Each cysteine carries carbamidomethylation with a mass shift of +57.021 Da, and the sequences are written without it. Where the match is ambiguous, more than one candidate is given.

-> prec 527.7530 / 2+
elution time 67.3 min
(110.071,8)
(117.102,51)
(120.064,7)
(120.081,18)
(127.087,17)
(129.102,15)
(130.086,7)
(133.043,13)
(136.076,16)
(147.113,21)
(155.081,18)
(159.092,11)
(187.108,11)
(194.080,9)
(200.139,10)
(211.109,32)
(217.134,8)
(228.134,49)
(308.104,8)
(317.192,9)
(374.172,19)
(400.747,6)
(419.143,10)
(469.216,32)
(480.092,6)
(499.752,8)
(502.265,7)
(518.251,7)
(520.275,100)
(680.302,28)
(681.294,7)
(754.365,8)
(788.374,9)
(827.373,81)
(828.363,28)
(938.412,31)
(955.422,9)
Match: VQFCPFEK
Reliability: 99%
Molecular formula: C49H71N11O13S | Calculated monoisotopic mass: 1053.4954 Da | Backbone bonds with an ion: 5 of 7 | Protein: Large ribosomal subunit protein mL53 (Mrpl53, A0A3L7H729) | Measured neutral mass: 1053.491 Da
Marked peaks: 120.081 (immonium F), 129.102 (y1-H2O), 130.086 (y1-NH3), 133.043 (immonium C(cam)), 147.113 (y1), 200.139 (a2), 211.109 (b2-NH3), 228.134 (b2), 308.104 (internal FC), 374.172 (internal PFE), 469.216 (y7-H2O++), 502.265 (y4-H2O), 520.275 (y4), 680.302 (y5), 827.373 (y6), 938.412 (y7-NH3), 955.422 (y7)

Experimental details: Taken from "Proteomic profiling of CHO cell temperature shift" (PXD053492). Species sampled: Cricetulus griseus. Experimental condition: strain: CHO-K1 (monoclonal antibody producing); material: cells; medium: SFM-II; treatment: 37 °C (no shift). Protease for the digest: trypsin. The fragmentation method was HCD, and the measurements were made on Orbitrap Eclipse.